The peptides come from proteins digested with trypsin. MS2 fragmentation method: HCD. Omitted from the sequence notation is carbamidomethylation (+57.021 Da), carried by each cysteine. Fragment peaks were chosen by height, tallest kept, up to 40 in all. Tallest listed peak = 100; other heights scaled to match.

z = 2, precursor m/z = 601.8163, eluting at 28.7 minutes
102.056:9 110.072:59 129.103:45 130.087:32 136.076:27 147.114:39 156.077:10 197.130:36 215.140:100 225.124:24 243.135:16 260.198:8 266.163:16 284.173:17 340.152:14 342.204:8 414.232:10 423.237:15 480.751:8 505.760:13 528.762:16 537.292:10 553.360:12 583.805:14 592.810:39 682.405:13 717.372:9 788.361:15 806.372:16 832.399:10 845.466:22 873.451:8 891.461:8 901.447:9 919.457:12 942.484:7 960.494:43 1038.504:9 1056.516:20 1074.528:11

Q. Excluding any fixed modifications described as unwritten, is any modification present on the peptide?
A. Modifications to report: none.

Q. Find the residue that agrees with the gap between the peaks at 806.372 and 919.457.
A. Subtraction gives 113.085, which matches the residue mass of leucine or isoleucine (L/I) (113.084).

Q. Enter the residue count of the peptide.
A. A total of 9 residues.

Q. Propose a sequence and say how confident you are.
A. {"ELDYERIHK": "secure, 99%"}

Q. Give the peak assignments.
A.
102.056,a1
110.072,H immonium
129.103,y1-H2O
130.087,y1-NH3
136.076,Y immonium
147.114,y1
215.140,a2
225.124,b2-H2O
243.135,b2
266.163,y2-H2O
284.173,y2
340.152,b3-H2O
414.232,y6-H2O++
423.237,y6++
480.751,y7++
528.762,b8++
537.292,y8++
553.360,y4
592.810,p-H2O++
682.405,y5
788.361,b6-H2O
806.372,b6
845.466,y6
891.461,a7
901.447,b7-H2O
919.457,b7
942.484,y7-H2O
960.494,y7
1038.504,b8-H2O
1056.516,b8